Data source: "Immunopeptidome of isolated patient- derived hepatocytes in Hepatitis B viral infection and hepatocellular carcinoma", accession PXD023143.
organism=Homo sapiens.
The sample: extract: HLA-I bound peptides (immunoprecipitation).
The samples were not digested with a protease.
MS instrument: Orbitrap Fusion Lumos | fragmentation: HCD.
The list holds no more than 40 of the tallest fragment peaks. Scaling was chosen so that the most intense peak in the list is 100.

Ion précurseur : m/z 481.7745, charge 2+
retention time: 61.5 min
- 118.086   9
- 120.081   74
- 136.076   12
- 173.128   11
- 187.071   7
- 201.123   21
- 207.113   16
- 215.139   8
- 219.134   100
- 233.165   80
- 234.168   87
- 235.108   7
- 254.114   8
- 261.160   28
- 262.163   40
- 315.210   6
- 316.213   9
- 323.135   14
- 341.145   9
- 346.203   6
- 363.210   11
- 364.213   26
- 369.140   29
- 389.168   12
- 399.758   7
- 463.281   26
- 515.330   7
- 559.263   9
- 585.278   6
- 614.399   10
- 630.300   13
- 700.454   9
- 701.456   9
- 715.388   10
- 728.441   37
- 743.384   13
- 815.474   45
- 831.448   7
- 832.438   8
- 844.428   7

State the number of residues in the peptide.
Number of residues: 8.

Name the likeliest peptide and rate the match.
1. FSNVRINL 99%

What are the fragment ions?
120.081 -> immonium F | 207.113 -> a2 | 235.108 -> b2 | 515.330 -> y4 | 614.399 -> y5 | 728.441 -> y6 | 815.474 -> y7 | 831.448 -> b7

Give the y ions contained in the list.
y4, y5, y6 and y7.

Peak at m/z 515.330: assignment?
The signal at m/z 515.330 corresponds to y4, namely the last 4 residues (RINL), charge 1+.